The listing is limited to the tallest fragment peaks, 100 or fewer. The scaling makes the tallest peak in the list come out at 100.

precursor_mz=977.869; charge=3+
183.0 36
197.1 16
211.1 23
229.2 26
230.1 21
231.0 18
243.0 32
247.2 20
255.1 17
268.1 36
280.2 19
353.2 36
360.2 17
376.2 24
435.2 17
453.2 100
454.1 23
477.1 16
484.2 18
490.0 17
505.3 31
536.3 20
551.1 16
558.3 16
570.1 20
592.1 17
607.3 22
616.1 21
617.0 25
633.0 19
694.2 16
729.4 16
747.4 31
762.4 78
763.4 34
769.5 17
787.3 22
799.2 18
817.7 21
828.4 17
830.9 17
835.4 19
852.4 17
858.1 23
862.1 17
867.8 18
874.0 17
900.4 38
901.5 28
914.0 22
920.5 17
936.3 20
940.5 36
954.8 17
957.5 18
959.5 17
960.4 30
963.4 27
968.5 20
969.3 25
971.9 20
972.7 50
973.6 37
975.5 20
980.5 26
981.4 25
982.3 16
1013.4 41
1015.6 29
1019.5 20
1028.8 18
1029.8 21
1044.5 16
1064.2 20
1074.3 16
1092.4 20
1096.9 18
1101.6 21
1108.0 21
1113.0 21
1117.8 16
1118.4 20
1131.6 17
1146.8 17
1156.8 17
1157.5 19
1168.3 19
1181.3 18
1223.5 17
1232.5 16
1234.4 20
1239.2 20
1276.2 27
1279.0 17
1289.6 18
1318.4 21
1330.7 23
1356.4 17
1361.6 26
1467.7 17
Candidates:
1) LPGISETAMIFAGVDVTKEPIPVLPTVH (99%)
Mods: none
Intensity explained: 35%
Bonds covered: 16 of 27
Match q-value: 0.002
Protein's organism: Homo sapiens
Precursor neutral mass: 2930.585 Da
Peak labels:
* 453.2 = y4
* 762.4 = y7
* 972.7 = y9
* 1013.4 = b10
* 900.4 = b9
* 973.6 = y9 M+1
* 268.1 = b3
* 183.0 = a2
* 940.5 = y27+++
* 763.4 = y7 M+1
* 960.4 = y18++
* 901.5 = b9 M+1
* 1276.2 = y24++
* 1361.6 = y26++
* 980.5 = b19++
* 454.1 = y4 M+1
* 1330.7 = y12
* 211.1 = b2
* 1101.6 = y10
* 1168.3 = y22++
* 255.1 = y2
* 769.5 = b8
* 435.2 = y4-H2O
* 1117.8 = y21++
* 694.2 = b14++

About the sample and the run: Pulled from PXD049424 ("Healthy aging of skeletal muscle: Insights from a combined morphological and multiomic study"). The biological material was derived from Homo sapiens. Sample conditions: material: skeletal muscle biopsy; clinical group: healthy (no neuromuscular disorder); extract: whole tissue protein lysate, tryptic digest. Proteins were cut into peptides with trypsin. Spectra were recorded on Orbitrap Fusion Lumos using HCD fragmentation. Fragment m/z values are accurate only to about 0.5.